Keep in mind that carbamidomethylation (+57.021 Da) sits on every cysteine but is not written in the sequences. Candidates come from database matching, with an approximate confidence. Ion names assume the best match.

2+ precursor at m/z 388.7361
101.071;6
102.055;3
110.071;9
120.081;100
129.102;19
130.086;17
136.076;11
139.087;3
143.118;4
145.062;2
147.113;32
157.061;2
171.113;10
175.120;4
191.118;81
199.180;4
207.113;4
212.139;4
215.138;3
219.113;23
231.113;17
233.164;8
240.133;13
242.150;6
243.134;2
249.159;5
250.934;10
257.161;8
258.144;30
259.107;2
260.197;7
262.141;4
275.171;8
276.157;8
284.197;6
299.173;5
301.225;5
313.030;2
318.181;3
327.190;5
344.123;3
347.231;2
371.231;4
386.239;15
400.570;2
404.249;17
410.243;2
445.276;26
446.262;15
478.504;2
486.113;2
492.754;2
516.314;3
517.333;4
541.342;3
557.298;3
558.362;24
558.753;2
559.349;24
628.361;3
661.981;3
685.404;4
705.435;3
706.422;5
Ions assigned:
- 101.071: imm. Q
- 120.081: imm. F
- 129.102: y1-H2O
- 130.086: y1-NH3
- 143.118: internal-LG-CO
- 147.113: y1
- 171.113: internal-LG
- 191.118: a2
- 219.113: b2
- 242.150: internal-LQ
- 257.161: y2-H2O
- 258.144: y2-NH3
- 275.171: y2
- 284.197: internal-LGL
- 299.173: internal-GLQ
- 318.181: internal-FLG
- 371.231: y3-NH3
- 445.276: y4
- 558.362: y5
- 705.435: y6
Possible identities:
1. AFLGLQK (99%)
Modifications: none; Molecular formula: C37H61N9O9; Monoisotopic mass: 775.4592 Da; Explained intensity: 62%; Bonds covered: 5 of 6; Precursor neutral mass: 775.458 Da; Order not fixed by the main ion series: G4-L5

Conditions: Conditions of this sample: run type: standard. Fragmentation used: HCD. Origin: chemical peptide synthesis.